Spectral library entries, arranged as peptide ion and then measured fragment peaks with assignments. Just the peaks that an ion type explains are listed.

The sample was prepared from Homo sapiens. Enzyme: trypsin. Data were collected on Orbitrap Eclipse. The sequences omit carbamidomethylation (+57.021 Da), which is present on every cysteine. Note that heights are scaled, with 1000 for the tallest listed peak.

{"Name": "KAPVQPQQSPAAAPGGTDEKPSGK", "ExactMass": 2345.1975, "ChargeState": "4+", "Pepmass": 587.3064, "MZ": [169.097, 200.139, 226.119, 240.134, 311.171, 325.187, 354.177, 375.219, 388.219, 396.224, 396.261, 428.178, 439.248, 441.209, 461.569, 473.759, 474.251, 482.764, 490.579, 507.293, 516.314, 524.319, 527.762, 536.767, 572.286, 582.804, 583.055, 607.804, 608.303, 643.323, 645.357, 691.849, 735.365, 749.430, 760.384, 790.389, 790.885, 799.394, 877.489, 911.950, 918.453, 947.497, 964.521, 975.474, 1054.516, 1072.526, 1143.564, 1214.600], "int": [58, 45, 128, 141, 170, 119, 96, 63, 92, 37, 65, 29, 123, 58, 442, 61, 37, 289, 61, 117, 30, 334, 56, 526, 122, 122, 173, 96, 223, 96, 52, 1000, 223, 129, 33, 29, 62, 85, 85, 30, 31, 30, 207, 72, 29, 518, 60, 35], "ion": ["AP internal", "b2", "QP internal", "PAA internal", "PAAA internal", "PVQ internal", "QPQ internal", "b7++", "y4", "APVQ internal", "b4", "PGGTD internal", "b8++", "PQQS internal", "y15+++", "b9-H2O++", "b9-NH3++", "b9++", "y16+++", "b5-NH3", "y5", "b5", "y11-H2O++", "y11++", "y12++", "precursor-H2O++++", "precursor-NH3++++", "y13++", "y19+++", "y14++", "y6", "y15++", "y16++", "b7", "y7", "y17-H2O++", "y17-NH3++", "y17++", "b8", "y19++", "y9", "b9-NH3", "b9", "y10", "y11-H2O", "y11", "y12", "y13"]}
Reliability: almost certain